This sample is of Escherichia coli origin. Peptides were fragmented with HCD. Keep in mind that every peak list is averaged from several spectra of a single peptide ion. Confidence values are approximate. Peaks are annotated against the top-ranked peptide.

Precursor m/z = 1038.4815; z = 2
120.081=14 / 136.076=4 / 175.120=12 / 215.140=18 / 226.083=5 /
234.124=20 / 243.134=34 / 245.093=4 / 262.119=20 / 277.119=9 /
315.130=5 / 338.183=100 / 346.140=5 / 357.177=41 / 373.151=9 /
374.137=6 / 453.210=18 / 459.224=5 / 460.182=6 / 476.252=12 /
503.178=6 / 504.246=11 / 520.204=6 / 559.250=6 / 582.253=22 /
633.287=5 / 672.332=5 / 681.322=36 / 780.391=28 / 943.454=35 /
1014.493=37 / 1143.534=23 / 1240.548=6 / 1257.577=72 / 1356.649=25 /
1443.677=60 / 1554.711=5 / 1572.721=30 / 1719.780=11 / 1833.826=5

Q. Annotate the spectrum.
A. y1 175.120, y2 338.183, y3 453.210, y4 582.253, y5 681.322, y6 780.391, y7 943.454, y8 1014.493, y9 1143.534, y10 1257.577, y11 1356.649, y12 1443.677, y13 1572.721, y14 1719.780, y15 1833.826, b2 243.134, b3 357.177, b4 504.246, b5 633.287, y10-NH3 1240.548, y13-H2O 1554.711, a2 215.140, a4 476.252, NF-CO internal 234.124, NF internal 262.119, FE internal 277.119, NEA internal 315.130, ENFE internal 520.204, Imm-F 120.081, Imm-Y 136.076

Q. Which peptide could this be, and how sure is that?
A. IENFESVNEAYVVEDYR [firm]

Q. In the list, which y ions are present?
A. y1, y2, y3, y4, y5, y6, y7, y8, y9, y10, y11, y12, y13, y14 and y15.

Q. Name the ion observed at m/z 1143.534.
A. You are looking at y9 at m/z 1143.534, which corresponds to the last 9 residues (EAYVVEDYR), charge 1+.

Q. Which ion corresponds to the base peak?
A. Ion y2 is the peak at m/z 338.183: the last 2 residues (YR), charge 1+.

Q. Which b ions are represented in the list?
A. b2, b3, b4 and b5.